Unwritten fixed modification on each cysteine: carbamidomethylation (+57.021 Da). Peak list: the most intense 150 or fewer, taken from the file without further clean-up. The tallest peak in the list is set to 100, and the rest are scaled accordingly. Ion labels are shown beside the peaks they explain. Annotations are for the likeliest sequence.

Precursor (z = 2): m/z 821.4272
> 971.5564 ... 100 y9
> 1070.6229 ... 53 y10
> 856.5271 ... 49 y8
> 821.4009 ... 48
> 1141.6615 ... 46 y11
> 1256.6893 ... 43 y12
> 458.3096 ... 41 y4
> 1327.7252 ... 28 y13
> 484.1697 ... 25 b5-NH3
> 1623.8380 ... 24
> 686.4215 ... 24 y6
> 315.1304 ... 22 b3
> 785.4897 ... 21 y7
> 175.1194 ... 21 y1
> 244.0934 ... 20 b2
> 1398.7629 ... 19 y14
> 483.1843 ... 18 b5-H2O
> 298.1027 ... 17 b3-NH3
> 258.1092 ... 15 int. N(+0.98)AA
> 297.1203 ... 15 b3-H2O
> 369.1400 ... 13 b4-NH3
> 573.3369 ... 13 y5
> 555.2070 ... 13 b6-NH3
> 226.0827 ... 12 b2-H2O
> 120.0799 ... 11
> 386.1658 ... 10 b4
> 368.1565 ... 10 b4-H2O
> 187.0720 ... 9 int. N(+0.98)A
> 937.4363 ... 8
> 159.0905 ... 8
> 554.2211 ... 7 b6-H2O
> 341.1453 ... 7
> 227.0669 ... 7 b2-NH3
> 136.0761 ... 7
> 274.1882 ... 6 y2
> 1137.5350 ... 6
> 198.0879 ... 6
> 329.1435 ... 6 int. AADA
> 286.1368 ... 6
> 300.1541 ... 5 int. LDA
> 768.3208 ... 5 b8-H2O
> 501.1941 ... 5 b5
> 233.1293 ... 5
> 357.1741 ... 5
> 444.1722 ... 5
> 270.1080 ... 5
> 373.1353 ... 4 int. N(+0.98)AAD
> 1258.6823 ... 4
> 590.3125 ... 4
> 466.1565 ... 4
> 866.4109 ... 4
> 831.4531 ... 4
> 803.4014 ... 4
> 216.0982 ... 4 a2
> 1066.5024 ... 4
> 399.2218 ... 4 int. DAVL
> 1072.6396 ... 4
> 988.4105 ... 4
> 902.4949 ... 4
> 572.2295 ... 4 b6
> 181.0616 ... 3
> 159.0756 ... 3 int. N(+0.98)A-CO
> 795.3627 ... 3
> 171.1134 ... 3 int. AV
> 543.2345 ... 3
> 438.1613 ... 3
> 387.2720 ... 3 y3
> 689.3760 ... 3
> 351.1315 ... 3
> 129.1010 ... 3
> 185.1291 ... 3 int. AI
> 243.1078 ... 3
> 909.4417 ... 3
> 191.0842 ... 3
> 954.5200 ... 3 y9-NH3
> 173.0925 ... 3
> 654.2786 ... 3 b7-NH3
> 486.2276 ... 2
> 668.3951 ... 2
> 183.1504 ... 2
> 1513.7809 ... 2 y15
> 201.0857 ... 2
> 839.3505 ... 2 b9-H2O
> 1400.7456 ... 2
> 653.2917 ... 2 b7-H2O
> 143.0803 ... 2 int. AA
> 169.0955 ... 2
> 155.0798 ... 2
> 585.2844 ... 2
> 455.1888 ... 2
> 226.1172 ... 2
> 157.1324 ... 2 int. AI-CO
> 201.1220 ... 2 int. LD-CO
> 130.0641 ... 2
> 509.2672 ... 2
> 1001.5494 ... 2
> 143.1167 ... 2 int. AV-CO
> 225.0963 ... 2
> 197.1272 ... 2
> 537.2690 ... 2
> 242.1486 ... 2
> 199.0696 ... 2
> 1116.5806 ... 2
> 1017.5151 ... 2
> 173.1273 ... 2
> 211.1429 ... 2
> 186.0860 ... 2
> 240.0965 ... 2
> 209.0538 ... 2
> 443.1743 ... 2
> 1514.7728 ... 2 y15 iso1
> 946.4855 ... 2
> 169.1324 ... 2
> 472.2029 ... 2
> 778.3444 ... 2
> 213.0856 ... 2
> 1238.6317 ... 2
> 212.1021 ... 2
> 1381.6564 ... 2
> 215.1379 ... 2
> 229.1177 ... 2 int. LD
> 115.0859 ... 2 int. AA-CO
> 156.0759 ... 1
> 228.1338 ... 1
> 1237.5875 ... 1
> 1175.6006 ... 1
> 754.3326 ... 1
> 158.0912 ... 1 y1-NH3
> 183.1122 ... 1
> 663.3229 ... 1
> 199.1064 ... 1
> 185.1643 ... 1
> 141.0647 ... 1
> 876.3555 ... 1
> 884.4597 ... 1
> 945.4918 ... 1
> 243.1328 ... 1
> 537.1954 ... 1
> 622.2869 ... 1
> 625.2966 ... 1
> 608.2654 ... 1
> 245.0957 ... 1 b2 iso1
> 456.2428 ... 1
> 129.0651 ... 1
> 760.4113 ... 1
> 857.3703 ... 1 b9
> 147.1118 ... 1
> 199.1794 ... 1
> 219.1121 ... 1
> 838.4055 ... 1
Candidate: QN(+0.98)AADAVDAVLDAIVR (confidence 99%)
Elemental formula: C69H116N20O26 | Calculated mass: 1640.8370 Da | Precursor mass error: +1.8 ppm | Intensity explained: 70% | Cleavages seen: 15 of 15 | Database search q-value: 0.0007 | Organism: Streptomyces rimosus | Order not fixed by the main ion series: none

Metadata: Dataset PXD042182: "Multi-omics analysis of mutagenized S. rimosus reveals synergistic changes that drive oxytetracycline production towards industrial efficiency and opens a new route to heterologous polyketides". This sample is of Streptomyces rimosus subsp. rimosus origin. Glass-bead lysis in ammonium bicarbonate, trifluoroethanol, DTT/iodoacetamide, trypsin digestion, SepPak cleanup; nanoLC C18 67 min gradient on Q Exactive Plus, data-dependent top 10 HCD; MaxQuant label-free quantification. Protease used: trypsin. Processing: isotope clusters collapsed and converted to charge 1; other peaks left as measured.